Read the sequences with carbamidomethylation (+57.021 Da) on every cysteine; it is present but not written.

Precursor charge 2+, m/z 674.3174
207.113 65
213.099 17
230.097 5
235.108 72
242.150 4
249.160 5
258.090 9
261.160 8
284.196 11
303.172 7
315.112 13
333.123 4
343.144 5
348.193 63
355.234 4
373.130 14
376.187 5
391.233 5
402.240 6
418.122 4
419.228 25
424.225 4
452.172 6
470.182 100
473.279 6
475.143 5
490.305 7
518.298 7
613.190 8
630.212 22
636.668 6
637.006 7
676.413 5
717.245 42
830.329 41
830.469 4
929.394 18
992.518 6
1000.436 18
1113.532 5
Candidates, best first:
  AYLAVISCPCGH (high)
Mods: only the fixed ones | Theoretical neutral mass: 1346.6111 Da | Precursor error: +6.8 ppm | Matched intensity: 86% | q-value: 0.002 | Taxon: Galleria mellonella | Observed mass: 1346.620 Da | Termini: one end was not made by the enzyme | Stretches of unproven order: A1-Y2, G11-H12
Ions assigned:
- 470.18: y4+
- 235.11: b2+
- 207.11: a2+
- 348.19: b3+
- 717.25: y6+
- 830.33: y7+
- 419.23: b4+
- 630.21: y5+
- 929.39: y8+
- 1000.44: y9+
- 213.10: y2+
- 373.13: y3+
- 315.11: internal PCG
- 284.20: internal LAV
- 258.09: internal CP
- 490.31: a5+
- 518.30: b5+
- 452.17: y4-H2O+
- 391.23: a4+
- 230.10: internal CP-CO
- 475.14: internal CPCG
- 1113.53: y10+
- 418.12: internal CPC

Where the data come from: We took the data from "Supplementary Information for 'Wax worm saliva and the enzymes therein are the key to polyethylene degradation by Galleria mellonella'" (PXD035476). Sampled organism(s): Galleria mellonella. Sample details: material: saliva; time: larva; medium: beeswax. The enzyme used for digestion was trypsin. Instrument | Q Exactive HF.